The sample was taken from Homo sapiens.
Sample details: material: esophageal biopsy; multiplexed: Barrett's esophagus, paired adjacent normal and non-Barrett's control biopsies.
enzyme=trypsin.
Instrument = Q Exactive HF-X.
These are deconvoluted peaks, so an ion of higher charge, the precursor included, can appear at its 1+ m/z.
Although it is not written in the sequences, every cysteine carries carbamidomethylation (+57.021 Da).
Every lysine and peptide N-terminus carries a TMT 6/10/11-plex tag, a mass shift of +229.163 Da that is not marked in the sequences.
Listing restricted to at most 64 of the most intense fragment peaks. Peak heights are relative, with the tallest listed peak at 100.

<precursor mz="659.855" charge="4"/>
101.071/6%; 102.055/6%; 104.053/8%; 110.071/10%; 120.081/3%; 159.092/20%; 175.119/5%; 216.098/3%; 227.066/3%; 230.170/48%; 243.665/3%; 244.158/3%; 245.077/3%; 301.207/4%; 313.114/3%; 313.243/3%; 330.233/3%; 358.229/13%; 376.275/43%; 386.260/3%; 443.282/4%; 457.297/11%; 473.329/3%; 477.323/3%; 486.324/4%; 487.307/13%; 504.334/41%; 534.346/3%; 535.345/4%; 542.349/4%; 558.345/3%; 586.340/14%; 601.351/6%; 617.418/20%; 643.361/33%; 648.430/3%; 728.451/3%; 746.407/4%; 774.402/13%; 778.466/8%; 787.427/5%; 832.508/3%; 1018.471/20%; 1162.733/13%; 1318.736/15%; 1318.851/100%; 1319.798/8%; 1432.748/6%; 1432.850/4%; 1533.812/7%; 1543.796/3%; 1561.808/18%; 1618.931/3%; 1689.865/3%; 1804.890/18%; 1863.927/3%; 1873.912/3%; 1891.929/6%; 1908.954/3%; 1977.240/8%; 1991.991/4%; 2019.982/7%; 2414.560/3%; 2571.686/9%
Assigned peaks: 101.071 immonium Q; 102.055 immonium E; 104.053 immonium M; 159.092 immonium W; 216.098 int SQ; 227.066 int ED-H2O; 230.170 cleaved tag; 244.158 y2-NH3²⁺; 245.077 int ED; 330.233 a1; 358.229 b1; 376.275 y1; 457.297 b2; 486.324 y2-H2O; 487.307 y2-NH3; 504.334 y2; 558.345 a3; 586.340 b3; 601.351 int KQD; 617.418 y3; 643.361 b4; 728.451 y4-NH3; 746.407 a5; 774.402 b5; 787.427 int DWKQ; 832.508 y5; 1018.471 b7; 1432.850 y8; 1533.812 a9; 1543.796 b9-H2O; 1561.808 b9; 1618.931 y9; 1689.865 b10; 1804.890 b11; 1863.927 a12; 1873.912 b12-H2O; 1891.929 b12; 1991.991 a13; 2019.982 b13
Potential peptides:
1. QVEGMEDWKQDSQLQK (99%)
Monoisotopic mass: 2635.3884 Da
Explained intensity: 65%
Organism: Homo sapiens
Precursor neutral mass: 2635.391 Da